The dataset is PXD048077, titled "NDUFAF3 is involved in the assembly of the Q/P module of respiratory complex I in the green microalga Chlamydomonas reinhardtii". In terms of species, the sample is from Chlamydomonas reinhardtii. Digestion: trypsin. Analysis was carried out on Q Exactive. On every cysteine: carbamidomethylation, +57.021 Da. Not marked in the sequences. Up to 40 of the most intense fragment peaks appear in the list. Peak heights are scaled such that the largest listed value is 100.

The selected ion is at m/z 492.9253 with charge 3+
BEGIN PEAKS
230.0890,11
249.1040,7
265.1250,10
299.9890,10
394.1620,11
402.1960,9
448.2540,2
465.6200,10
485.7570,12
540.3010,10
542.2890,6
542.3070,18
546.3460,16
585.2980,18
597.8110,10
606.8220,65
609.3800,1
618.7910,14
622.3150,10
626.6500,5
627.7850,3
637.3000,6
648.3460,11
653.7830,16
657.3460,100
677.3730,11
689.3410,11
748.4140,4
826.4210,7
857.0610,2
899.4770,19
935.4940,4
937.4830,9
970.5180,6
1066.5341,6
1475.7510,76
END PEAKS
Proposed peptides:
* YTELAGEHKGIMK: 0.99
Mods: none
Elemental formula: C65H105N17O20S
Calculated monoisotopic mass: 1475.7442 Da
Cleavages seen: 6 of 12
Measured neutral mass: 1475.754 Da
Peak labels: 394.1620 -> b3 | 448.2540 -> y4 | 485.7570 -> y9(2+) | 542.3070 -> y10(2+) | 597.8110 -> y11-H2O(2+) | 606.8220 -> y11(2+) | 648.3460 -> y12-H2O(2+) | 657.3460 -> y12(2+) | 899.4770 -> y8 | 970.5180 -> y9